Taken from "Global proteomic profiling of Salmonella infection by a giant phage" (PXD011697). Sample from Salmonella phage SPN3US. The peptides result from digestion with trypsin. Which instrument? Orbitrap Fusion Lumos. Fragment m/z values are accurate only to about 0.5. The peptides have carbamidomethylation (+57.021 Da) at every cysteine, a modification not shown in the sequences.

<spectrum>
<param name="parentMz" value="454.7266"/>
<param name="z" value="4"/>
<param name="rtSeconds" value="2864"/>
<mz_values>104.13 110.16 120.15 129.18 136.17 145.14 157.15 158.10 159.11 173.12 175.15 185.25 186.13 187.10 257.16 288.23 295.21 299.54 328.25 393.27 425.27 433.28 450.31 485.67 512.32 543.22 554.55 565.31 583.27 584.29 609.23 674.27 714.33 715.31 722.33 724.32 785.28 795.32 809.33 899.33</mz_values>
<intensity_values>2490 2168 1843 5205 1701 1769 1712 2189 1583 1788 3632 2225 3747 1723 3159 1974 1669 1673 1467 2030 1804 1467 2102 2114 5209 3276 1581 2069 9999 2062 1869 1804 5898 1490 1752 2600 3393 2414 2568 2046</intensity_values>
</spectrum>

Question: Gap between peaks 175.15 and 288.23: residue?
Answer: The gap amounts to 113.08; the matching residue is leucine or isoleucine (L/I) at residue mass 113.08.

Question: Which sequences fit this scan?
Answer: {"LKGEDMTAANAMASHLR": 0.95}

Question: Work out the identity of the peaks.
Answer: 104.13 -> imm(M), 110.16 -> imm(H), 157.15 -> y1-18, 158.10 -> y1-17, 175.15 -> y1, 288.23 -> y2, 393.27 -> y7^2+, 425.27 -> y3, 485.67 -> y9^2+, 512.32 -> y4, 543.22 -> b5, 565.31 -> y5-18, 583.27 -> y5, 584.29 -> y5 M+1, 674.27 -> b6, 714.33 -> y6, 715.31 -> y6 M+1, 785.28 -> y7, 899.33 -> y8

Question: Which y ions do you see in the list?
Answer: y1, y2, y3, y4, y5, y6, y7, y8 and y9.

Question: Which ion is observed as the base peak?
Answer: For m/z 583.27, the assignment is y5: the last 5 residues (ASHLR), charge 1+.